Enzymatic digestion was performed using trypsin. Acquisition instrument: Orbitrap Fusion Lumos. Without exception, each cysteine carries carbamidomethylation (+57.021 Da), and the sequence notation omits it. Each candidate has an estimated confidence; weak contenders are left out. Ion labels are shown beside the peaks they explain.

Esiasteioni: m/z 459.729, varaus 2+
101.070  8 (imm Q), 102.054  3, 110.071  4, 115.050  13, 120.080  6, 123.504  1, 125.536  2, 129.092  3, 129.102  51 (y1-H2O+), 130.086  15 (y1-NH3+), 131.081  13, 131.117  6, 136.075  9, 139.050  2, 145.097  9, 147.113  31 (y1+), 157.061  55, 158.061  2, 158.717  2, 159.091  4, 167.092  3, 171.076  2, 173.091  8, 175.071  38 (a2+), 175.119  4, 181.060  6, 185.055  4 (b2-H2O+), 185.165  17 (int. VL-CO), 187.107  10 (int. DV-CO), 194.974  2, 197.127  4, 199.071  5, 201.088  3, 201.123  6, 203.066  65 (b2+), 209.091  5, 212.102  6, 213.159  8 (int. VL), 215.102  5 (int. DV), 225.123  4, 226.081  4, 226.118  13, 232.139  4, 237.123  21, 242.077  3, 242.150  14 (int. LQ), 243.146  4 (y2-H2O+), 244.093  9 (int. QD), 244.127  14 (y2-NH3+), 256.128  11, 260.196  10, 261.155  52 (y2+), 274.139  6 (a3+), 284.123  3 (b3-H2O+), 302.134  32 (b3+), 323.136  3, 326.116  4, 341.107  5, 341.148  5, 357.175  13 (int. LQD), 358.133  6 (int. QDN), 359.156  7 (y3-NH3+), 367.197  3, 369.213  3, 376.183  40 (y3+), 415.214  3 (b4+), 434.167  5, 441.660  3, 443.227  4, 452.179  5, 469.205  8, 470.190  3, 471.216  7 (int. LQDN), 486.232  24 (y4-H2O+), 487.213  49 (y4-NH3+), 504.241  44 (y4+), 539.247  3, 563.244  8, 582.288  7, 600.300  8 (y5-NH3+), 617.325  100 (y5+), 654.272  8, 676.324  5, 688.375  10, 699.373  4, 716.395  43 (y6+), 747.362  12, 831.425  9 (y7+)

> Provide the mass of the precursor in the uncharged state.
917.443 Da, which is the difference m/z − 1.00728 multiplied by 2.

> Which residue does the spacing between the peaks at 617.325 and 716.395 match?
Difference 99.070, in line with valine (V) (residue mass 99.068).

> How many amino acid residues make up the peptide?
The peptide is 8 residues long.

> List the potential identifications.
SDVLQDNK
Confidence: near certain
Runners-up: none

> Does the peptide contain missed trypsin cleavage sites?
There are none.